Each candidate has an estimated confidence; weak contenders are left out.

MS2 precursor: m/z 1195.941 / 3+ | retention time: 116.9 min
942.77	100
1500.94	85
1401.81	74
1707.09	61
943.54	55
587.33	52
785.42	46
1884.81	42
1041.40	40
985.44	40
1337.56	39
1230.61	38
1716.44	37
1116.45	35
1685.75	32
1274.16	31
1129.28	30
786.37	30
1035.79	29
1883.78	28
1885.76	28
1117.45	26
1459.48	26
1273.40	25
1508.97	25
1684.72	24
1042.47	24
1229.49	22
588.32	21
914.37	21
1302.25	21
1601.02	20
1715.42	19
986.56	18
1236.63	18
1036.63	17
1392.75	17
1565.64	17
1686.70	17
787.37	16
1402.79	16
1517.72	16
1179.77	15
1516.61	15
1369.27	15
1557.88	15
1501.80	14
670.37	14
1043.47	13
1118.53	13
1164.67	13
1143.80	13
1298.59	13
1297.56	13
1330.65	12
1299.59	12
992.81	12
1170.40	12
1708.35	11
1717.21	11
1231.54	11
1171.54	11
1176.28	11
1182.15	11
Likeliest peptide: (+229.16)-C(+125.05)IVDEAMLTGESVPQMK(+229.16)EPIEDLSPDR
Probability correct: 90%
Mods: a TMT 6/10/11-plex tag on the N-terminus, N-ethylmaleimide on C1 and a TMT 6/10/11-plex tag on K17 | Chemical formula: C148[13C]8H255N35[15N]2O52S3 | Share of listed intensity explained: 40% | Bonds covered: 12 of 26 | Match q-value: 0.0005 | Species: Mus musculus | Residues whose order the peaks leave open: C1-V3, G10-E11, S12-V13, P14-K17, P19-D22, L23-R27
Assigned peaks:
m/z 587.33: y5
m/z 588.32: y5 13C
m/z 670.37: b3
m/z 785.42: b4
m/z 786.37: b4 13C
m/z 914.37: b5
m/z 942.77: y14++
m/z 985.44: b6
m/z 986.56: b6 13C
m/z 1035.79: y16++
m/z 1041.40: y9
m/z 1042.47: y9 13C
m/z 1116.45: b7
m/z 1117.45: b7 13C
m/z 1170.40: y10
m/z 1229.49: b8
m/z 1273.40: b18++
m/z 1330.65: b9
m/z 1369.27: b20-H2O++
m/z 1516.61: b11
m/z 1517.72: b11 13C
m/z 1684.72: b13-H2O
m/z 1883.78: y14

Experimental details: The sample material stems from Mus musculus. The protease used was trypsin. The measurements used LTQ Orbitrap Velos as the mass spectrometer and CID for fragmentation. Fragment m/z values are accurate only to about 0.5.